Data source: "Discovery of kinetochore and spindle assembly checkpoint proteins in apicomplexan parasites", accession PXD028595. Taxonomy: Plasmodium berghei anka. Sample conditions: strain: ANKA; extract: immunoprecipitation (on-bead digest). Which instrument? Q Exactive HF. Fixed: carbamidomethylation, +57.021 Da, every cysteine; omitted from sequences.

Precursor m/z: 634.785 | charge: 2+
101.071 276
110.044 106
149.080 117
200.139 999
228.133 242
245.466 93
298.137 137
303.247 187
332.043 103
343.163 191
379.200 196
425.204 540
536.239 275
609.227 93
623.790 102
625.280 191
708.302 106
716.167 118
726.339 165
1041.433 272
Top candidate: no peptide assigned